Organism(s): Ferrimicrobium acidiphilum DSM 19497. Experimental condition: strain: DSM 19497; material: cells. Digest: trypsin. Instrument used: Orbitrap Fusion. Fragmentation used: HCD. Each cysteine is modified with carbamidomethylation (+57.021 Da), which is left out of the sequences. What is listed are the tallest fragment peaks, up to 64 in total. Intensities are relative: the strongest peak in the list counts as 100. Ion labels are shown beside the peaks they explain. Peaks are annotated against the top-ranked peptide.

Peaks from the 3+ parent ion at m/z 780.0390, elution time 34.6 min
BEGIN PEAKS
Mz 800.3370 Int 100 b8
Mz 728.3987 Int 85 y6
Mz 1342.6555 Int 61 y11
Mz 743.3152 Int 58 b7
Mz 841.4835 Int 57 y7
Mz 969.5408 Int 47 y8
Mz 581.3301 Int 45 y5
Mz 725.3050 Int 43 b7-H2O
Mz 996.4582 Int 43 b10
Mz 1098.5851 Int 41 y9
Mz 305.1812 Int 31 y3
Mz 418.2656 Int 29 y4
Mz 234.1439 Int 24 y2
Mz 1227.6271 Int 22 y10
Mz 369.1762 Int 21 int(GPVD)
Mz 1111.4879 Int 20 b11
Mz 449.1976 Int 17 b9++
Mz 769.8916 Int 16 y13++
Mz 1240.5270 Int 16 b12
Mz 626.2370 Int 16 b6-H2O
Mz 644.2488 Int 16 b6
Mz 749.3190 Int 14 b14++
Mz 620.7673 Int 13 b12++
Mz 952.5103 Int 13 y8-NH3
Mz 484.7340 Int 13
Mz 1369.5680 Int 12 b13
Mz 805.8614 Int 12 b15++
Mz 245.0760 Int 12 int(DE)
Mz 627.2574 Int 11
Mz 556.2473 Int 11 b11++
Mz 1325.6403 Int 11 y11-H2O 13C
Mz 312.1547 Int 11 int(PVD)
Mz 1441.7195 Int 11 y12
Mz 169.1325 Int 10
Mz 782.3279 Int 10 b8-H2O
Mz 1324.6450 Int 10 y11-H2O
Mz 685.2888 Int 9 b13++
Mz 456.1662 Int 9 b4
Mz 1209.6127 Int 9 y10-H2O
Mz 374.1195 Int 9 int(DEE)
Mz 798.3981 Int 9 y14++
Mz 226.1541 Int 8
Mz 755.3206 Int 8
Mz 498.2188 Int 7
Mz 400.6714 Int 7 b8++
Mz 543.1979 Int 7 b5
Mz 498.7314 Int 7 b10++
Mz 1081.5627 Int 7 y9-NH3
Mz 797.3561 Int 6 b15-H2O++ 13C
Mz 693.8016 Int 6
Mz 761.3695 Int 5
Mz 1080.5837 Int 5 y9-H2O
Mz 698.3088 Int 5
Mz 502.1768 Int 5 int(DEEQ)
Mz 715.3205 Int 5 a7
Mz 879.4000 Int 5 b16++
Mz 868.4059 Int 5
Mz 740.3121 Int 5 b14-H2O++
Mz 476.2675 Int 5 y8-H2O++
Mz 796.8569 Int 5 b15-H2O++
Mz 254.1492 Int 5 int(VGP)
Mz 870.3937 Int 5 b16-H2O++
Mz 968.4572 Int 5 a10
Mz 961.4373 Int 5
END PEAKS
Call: CSHASTVGPVDEEQLFYLASK - 99%
Elemental formula: C102H156N26O35S | Calculated mass: 2337.0947 Da | Precursor error: +0.2 ppm | Share of listed intensity explained: 93% | Backbone bonds with an ion: 16 of 20 | Protein match: FeS cluster assembly protein SufD (sufD, A0A0D8FYZ7) | Location: 337-357 | Order taken from the database: C1-A4, S20-K21